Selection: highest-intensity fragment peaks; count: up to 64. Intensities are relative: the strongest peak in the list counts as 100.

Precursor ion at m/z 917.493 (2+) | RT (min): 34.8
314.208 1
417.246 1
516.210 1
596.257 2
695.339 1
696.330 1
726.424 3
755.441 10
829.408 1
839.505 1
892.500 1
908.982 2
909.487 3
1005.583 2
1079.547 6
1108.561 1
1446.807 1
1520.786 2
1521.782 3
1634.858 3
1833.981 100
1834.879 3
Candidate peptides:
* SILASNQDLHPQILER | fairly high
PTMs: none
Molecular formula: C79H132N24O26
Calculated mass: 1832.9745 Da
Explained intensity: 88%
Bond coverage: 5 of 15
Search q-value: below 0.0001
Protein match: Inositol-1-monophosphatase (suhB, Q9A3D5)
Protein positions: 237-252
Residues the ladder does not order: S1-L3, A4-D8, P11-I13, L14-R16
Ions assigned: {"b3+": 314.208, "y3+": 417.246, "y6+": 755.441, "b8+": 829.408, "y7+": 892.500, "precursor-NH3++": 908.982, "precursor-NH3++ isotope": 909.487, "y8+": 1005.583, "b10+": 1079.547, "y13+": 1520.786, "y13+ isotope": 1521.782, "precursor+": 1833.981}

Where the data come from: Organism: Caulobacter vibrioides NA1000. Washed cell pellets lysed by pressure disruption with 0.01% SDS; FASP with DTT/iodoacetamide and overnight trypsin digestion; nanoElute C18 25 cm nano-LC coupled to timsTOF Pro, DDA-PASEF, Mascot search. The sample: strain: NA1000; material: whole cells. Proteolysis was carried out with trypsin. Instrument | timsTOF Pro.